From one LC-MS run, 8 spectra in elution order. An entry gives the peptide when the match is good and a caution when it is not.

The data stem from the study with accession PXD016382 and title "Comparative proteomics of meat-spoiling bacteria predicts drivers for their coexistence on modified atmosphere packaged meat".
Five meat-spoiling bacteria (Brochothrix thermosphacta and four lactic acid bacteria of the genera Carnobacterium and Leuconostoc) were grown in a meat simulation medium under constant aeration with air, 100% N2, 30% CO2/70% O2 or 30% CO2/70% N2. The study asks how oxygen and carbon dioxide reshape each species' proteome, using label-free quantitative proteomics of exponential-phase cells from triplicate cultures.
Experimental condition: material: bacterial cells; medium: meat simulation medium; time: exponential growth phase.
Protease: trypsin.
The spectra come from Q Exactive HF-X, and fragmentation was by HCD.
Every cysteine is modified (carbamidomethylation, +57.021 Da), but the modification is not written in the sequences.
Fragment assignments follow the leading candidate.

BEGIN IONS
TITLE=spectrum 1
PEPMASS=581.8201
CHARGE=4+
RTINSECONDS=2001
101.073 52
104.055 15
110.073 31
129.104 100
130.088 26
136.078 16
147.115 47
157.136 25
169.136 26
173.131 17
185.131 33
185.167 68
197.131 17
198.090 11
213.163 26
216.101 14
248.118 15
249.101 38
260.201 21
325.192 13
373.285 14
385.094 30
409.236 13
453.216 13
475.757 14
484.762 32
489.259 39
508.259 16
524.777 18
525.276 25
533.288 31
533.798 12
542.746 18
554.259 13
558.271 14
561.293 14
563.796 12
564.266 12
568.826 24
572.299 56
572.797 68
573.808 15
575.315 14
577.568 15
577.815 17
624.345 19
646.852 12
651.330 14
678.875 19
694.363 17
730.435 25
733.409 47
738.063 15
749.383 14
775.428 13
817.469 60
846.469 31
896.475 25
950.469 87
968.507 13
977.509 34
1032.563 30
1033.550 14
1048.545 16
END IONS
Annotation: imm. Q at 101.073, imm. H at 110.073, y1-18 at 129.104, y1-17 at 130.088, imm. Y at 136.078, y1 at 147.115, y2 at 260.201, int. PVQ at 325.192, y3 at 373.285, y7(2+) at 409.236, b9-18(2+) at 475.757, b9(2+) at 484.762, b10-17(2+) at 524.777, b5 at 525.276, b10(2+) at 533.288, y10-17(2+) at 572.299, y10-17(2+) 13C at 572.797, parent-17(4+) at 577.568, parent-17(4+) 13C at 577.815, b6 at 624.345, b12(2+) at 646.852, b18(3+) at 651.330, y12(2+) at 678.875, y6 at 730.435, parent(3+) at 775.428, y7 at 817.469, b9 at 968.507, y9 at 1032.563, b10-17 at 1048.545
Top hit: LKD[Dehydrated]GEVSKEPVQSQSGYHIIK (prob. 0.55); else LKDGE[Dehydrated]VSKEPVQSQSGYHIIK (prob. 0.30); else none of these (prob. 0.15)

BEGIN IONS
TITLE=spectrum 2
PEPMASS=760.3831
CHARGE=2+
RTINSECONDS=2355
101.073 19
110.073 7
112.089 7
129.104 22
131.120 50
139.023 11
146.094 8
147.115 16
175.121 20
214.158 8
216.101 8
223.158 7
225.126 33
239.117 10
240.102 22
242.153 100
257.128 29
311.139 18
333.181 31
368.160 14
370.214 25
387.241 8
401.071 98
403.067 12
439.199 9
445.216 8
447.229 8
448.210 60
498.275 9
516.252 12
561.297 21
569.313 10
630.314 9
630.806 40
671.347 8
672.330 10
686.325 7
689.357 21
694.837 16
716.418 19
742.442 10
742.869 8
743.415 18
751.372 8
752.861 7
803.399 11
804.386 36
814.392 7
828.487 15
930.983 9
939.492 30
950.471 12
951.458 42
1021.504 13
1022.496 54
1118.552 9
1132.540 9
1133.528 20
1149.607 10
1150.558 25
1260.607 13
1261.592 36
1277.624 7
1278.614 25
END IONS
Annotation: imm. Q at 101.073, y1-18 at 129.104, y1 at 147.115, a2 at 214.158, b2-17 at 225.126, b2 at 242.153, int. QQ at 257.128, y3 at 333.181, b3 at 370.214, y4 at 448.210, b4 at 498.275, y5 at 561.297, b5 at 569.313, y11-18(2+) at 630.806, y6-18 at 671.347, y6-17 at 672.330, y6 at 689.357, y12-18(2+) at 694.837, parent-18(2+) at 751.372, y7 at 804.386, b7-17 at 814.392, y8 at 951.458, y9 at 1022.496, y10-18 at 1132.540, y10-17 at 1133.528, y10 at 1150.558, y11-18 at 1260.607, y11-17 at 1261.592, y11 at 1278.614
Top hit: LQQQAFDQLN[Deamidated]GEK (prob. 0.99)
PTMs: deamidation on N10
Chemical formula: C65H102N18O24
Bond coverage: 10 of 12

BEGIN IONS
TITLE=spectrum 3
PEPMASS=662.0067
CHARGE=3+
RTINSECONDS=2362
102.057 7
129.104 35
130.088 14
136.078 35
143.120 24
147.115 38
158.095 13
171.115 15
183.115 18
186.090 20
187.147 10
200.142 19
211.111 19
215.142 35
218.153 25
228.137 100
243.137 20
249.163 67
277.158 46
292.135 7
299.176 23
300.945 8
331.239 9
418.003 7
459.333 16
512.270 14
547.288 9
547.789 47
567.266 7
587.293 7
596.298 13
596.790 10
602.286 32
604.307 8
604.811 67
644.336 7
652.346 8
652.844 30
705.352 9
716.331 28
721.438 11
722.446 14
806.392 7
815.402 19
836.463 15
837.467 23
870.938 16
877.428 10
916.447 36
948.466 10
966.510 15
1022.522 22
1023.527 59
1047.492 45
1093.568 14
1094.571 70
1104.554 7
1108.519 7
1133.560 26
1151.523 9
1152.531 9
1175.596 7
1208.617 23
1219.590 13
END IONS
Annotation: imm. E at 102.057, y1-18 at 129.104, y1-17 at 130.088, imm. Y at 136.078, y1 at 147.115, a2 at 215.142, b2 at 243.137, y7 at 705.352, y16(2+) at 870.938, y11 at 1133.560
Top hit: LETSYQKPTVMSDDAGLK picked at isotope +1 (prob. 0.60); else none of these (prob. 0.40)

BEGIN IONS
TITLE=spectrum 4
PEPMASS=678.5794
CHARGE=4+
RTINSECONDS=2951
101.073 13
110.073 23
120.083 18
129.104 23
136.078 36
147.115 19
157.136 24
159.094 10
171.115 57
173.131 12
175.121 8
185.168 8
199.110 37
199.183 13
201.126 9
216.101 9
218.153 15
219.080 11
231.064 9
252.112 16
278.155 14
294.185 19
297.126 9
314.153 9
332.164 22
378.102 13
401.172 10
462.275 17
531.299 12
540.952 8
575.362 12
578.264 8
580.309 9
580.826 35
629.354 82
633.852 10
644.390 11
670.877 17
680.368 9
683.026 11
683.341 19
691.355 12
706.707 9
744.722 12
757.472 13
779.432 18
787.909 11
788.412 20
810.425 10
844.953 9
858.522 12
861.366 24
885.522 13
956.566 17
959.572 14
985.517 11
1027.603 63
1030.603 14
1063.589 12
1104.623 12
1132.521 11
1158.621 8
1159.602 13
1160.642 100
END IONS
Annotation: imm. H at 110.073, imm. W at 159.094, y1 at 175.121, b2 at 231.064, y3-17 at 332.164, b3 at 378.102, y4 at 462.275, y5 at 575.362, y12(2+) at 633.852, y19(3+) at 683.026, y20(3+) at 706.707, y21(3+) at 744.722, y15(2+) at 810.425, y9 at 985.517
Top hit: DDM[Oxidation]TNAGAIWHDTPAITDGHIISSR picked at isotope +1 (prob. 0.85); else none of these (prob. 0.15)
PTMs: oxidation on M3
Chemical formula: C114H176N34O41S
Bond coverage: 11 of 24

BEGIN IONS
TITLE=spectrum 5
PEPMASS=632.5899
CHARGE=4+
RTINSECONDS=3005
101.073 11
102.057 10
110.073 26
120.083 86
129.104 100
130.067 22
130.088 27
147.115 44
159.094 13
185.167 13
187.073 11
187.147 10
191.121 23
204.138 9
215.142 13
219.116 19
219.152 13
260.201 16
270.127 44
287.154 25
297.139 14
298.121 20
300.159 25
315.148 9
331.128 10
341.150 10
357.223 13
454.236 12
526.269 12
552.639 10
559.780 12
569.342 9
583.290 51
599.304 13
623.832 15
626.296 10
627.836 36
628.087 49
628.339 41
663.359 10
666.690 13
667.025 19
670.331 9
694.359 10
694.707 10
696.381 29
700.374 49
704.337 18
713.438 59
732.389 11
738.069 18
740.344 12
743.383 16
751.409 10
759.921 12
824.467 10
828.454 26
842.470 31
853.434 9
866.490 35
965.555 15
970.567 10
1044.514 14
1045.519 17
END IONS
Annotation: a1 at 101.073, imm. E at 102.057, imm. H at 110.073, y1-18 at 129.104, y1-17 at 130.088, y1 at 147.115, imm. W at 159.094, y3(2+) at 187.147, int. LT at 215.142, y2 at 260.201, a2 at 287.154, b2-18 at 297.139, b2-17 at 298.121, b2 at 315.148, int. TDN at 331.128, int. EPN at 341.150, y6(2+) at 357.223, int. PNEL at 454.236, y14(3+) at 552.639, b9-18(2+) at 559.780, b5-18 at 626.296, parent-18(4+) at 627.836, parent-17(4+) at 628.087, parent-17(4+) 13C at 628.339, y17(3+) at 666.690, y17(3+) 13C at 667.025, y18(3+) at 700.374, y19(3+) at 738.069, b6-18 at 740.344, y13-17(2+) at 751.409, y13(2+) at 759.921, y7-18 at 824.467, y14(2+) at 828.454, y7 at 842.470, b7-18 at 853.434, y8 at 970.567
Top hit: QWLTDNIHQYGSLKEPNELIK picked at isotope +1 (prob. 0.99)
PTMs: none
Chemical formula: C114H176N30O35
Bond coverage: 11 of 20

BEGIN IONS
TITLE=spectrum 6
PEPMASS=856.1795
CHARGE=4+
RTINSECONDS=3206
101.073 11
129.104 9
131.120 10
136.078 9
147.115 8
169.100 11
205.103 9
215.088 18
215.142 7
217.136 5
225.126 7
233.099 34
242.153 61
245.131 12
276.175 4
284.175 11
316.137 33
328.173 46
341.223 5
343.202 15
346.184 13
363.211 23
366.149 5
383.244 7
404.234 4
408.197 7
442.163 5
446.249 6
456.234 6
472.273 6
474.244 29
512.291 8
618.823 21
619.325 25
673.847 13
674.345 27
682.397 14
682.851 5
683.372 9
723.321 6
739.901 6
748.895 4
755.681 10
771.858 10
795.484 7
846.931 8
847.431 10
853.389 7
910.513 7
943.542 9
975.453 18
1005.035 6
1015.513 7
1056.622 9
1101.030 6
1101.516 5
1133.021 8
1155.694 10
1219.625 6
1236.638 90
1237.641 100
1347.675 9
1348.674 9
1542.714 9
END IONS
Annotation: imm. Q at 101.073, y1-18 at 129.104, imm. Y at 136.078, y1 at 147.115, b2 at 276.175, b3 at 404.234, b8(2+) at 472.273, y18(3+) at 755.681, y12(2+) at 771.858, y13(2+) at 853.389, b8 at 943.542, y15(2+) at 975.453, b9 at 1056.622, y18(2+) at 1133.021, b10 at 1155.694, y12 at 1542.714
Top hit: FKQPIVTEIVPAM[Oxidation]PFYPAETYHQDYYQK picked at isotope +2 (prob. 0.90)
PTMs: oxidation on M13
Chemical formula: C162H231N35O45S
Bond coverage: 9 of 27

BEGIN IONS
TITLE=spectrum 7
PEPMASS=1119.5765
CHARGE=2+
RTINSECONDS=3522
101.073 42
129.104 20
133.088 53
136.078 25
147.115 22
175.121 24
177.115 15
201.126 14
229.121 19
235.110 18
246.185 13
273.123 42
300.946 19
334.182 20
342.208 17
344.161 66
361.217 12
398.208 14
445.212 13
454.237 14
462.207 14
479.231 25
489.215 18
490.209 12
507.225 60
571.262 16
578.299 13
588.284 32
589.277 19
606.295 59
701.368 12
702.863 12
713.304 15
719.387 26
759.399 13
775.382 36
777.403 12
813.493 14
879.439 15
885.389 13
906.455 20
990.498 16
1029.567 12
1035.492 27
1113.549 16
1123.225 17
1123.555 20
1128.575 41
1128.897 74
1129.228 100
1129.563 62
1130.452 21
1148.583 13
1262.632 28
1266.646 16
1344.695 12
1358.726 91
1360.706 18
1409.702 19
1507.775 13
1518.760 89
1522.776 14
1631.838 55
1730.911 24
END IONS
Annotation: imm. Q at 101.073, y1-18 at 129.104, imm. Y at 136.078, y1 at 147.115, y2 at 246.185, b3 at 273.123, int. AYV at 334.182, b4 at 344.161, y3 at 361.217, a5 at 479.231, b5-18 at 489.215, b5 at 507.225, a6 at 578.299, b6-18 at 588.284, b6 at 606.295, b7-18 at 701.368, b7 at 719.387, y7-18 at 759.399, y7 at 777.403, y8 at 906.455, y9 at 1035.492, y10 at 1148.583, y12 at 1358.726, y13 at 1518.760, y14 at 1631.838, y15 at 1730.911
Top hit: GSQAYVICPLIEESESLDVK picked at isotope +1 (prob. 0.99)
PTMs: only the fixed ones
Chemical formula: C97H157N23O35S
Bond coverage: 13 of 19

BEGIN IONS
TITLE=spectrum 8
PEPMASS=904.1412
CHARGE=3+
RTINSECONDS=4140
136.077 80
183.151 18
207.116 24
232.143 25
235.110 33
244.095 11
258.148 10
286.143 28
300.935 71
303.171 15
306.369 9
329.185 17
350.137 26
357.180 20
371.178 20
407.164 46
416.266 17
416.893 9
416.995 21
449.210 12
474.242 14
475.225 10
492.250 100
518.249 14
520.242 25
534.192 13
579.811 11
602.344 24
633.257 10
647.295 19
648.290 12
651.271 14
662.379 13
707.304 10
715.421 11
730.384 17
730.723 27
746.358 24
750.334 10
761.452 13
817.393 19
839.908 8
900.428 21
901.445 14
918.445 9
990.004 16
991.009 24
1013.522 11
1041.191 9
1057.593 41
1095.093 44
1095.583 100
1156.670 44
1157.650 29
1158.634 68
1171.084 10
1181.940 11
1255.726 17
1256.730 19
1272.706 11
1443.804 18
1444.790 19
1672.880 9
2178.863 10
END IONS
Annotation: imm. Y at 136.077, a2 at 207.116, b2 at 235.110, int. ADG at 244.095, int. DGI at 286.143, b3 at 350.137, int. ADGI at 357.180, int. PIC at 371.178, b4 at 407.164, a5 at 492.250, int. PICF at 518.249, b5 at 520.242, y10(2+) at 579.811, int. PICFE at 647.295, y6 at 662.379, b7 at 730.384, int. PICFEV at 746.358, y7 at 761.452, y17(2+) at 990.004, y19(2+) at 1095.093, y10 at 1158.634, y13 at 1443.804
Top hit: YADGIPICFEVATIPYHVVESLSK picked at isotope +2 (prob. 0.90)
PTMs: only the fixed ones
Chemical formula: C125H190N28O37S
Bond coverage: 9 of 23